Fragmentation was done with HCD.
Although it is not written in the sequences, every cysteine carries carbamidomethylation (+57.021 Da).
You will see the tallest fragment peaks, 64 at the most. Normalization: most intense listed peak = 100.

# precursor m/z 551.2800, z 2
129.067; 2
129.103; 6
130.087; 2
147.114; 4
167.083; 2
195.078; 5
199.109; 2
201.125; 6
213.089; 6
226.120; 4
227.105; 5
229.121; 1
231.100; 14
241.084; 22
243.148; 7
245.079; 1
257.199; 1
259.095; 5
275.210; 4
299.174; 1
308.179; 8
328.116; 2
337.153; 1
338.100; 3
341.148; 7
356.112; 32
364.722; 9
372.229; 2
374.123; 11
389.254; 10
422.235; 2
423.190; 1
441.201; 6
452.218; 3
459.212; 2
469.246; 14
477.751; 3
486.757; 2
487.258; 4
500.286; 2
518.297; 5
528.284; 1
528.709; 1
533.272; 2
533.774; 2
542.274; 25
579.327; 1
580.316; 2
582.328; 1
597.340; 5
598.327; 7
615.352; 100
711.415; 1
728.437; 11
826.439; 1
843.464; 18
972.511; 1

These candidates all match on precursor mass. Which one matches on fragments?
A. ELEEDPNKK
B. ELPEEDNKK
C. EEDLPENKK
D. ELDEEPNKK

Best fit: C
Looking at matched b and y ions, we get 5 for A, 5 for B, 14 for C and 7 for D.

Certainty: 0.99
Fragment matches:
y1 147.114
y2 275.210
y3 389.254
y4 518.297
y5 615.352
y5^2+ 308.179
y6 728.437
y6^2+ 364.722
y7 843.464
y7^2+ 422.235
y8 972.511
y8^2+ 486.757
b2 259.095
b3 374.123
y1-H2O 129.103
y1-NH3 130.087
y2-H2O 257.199
y3-NH3 372.229
y4-H2O 500.286
y5-H2O 597.340
y5-NH3 598.327
y5-H2O^2+ 299.174
y6-NH3 711.415
y7-NH3 826.439
y8-H2O^2+ 477.751
b2-H2O 241.084
b3-H2O 356.112
a2 231.100
parent-H2O^2+ 542.274
int PE-CO 199.109
int DL-CO 201.125
int PE 227.105
int DL 229.121
int NK 243.148
int ED 245.079
int PEN 341.148
int PENK 469.246